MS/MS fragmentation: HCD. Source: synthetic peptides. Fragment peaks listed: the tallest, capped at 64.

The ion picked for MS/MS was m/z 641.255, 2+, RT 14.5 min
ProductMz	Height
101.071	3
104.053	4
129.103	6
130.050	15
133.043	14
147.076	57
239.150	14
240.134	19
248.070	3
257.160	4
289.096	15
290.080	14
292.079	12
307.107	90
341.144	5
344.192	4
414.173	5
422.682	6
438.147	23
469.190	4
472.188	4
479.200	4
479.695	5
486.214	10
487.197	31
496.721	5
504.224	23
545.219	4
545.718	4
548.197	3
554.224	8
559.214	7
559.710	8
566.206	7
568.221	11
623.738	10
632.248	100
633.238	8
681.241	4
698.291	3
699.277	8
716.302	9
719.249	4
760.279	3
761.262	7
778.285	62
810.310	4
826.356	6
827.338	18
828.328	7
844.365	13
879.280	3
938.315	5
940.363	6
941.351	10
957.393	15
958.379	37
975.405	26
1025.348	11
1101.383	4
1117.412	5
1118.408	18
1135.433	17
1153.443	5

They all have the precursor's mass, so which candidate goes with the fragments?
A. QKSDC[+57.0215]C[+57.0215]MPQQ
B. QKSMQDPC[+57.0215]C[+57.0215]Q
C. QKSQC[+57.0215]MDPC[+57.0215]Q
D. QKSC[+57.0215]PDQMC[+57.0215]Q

Choice D (QKSC[+57.0215]PDQMC[+57.0215]Q).

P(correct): 0.99
Identified fragments:
147.076 y1
307.107 y2
438.147 y3
566.206 y4
778.285 y6
938.315 y7
1025.348 y8
1153.443 y9
257.160 b2
344.192 b3
504.224 b4
716.302 b6
844.365 b7
422.682 b7++
975.405 b8
1135.433 b9
568.221 b9++
130.050 y1-NH3
289.096 y2-H2O
290.080 y2-NH3
548.197 y4-H2O
760.279 y6-H2O
761.262 y6-NH3
239.150 b2-H2O
240.134 b2-NH3
486.214 b4-H2O
487.197 b4-NH3
698.291 b6-H2O
699.277 b6-NH3
826.356 b7-H2O
827.338 b7-NH3
414.173 b7-NH3++
957.393 b8-H2O
958.379 b8-NH3
479.200 b8-H2O++
479.695 b8-NH3++
1117.412 b9-H2O
1118.408 b9-NH3
559.214 b9-H2O++
559.710 b9-NH3++
101.071 a1
632.248 prec-H2O++
248.070 int(SC[+57.0215])
292.079 int(MC[+57.0215])
341.144 int(PDQ)
472.188 int(PDQM)
104.053 immonium M
133.043 immonium C(cam)